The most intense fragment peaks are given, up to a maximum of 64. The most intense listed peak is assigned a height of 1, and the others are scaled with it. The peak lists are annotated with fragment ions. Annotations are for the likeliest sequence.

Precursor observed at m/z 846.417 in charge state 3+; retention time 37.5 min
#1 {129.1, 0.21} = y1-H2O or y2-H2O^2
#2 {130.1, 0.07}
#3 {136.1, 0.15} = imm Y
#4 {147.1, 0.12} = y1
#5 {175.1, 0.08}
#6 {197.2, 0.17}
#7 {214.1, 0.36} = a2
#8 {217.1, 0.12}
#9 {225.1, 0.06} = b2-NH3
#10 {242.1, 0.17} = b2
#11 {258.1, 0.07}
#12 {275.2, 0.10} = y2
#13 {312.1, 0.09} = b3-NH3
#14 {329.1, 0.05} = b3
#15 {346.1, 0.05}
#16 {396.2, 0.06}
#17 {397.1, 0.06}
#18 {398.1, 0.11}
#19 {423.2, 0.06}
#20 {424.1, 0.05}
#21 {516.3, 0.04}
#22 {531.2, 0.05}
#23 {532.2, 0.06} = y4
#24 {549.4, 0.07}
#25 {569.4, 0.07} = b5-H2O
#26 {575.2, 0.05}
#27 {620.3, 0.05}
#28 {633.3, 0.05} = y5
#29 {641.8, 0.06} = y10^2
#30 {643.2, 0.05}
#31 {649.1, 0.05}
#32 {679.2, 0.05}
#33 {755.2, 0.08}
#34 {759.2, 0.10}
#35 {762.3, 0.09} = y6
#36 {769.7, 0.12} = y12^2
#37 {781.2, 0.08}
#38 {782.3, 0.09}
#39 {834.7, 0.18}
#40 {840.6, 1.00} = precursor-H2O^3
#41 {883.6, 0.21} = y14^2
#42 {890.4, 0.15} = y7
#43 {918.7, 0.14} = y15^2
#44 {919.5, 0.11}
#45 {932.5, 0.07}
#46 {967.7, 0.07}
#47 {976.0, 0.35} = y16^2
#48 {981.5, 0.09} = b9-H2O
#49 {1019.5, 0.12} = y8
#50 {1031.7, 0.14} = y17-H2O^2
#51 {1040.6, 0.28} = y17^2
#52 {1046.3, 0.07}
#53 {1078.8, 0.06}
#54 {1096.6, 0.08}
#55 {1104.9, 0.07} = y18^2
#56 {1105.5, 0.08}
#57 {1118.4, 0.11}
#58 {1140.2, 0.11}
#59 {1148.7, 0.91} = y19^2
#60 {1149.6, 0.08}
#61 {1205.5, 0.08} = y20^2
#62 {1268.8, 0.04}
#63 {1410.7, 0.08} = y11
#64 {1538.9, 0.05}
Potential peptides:
1) QLSEENANLQEYVEKETQEKK (confidence 99%)
PTMs: none
Formula: C107H173N29O42
Calculated mass: 2536.2293 Da
Explained intensity: 66%
Cleavages seen: 17 of 20
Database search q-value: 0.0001
Source protein: Microtubule-associated tumor suppressor candidate 2 homolog (Mtus2, Q3UHD3)
Position in protein: 1284-1304
Measured neutral mass: 2536.229 Da

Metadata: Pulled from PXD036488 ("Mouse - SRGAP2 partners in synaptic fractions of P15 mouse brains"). Species of origin: Mus musculus. Digestion was done with trypsin. The instrument was Orbitrap Fusion, and the fragmentation method was HCD. MS2 resolution: low (0.5 m/z tolerance).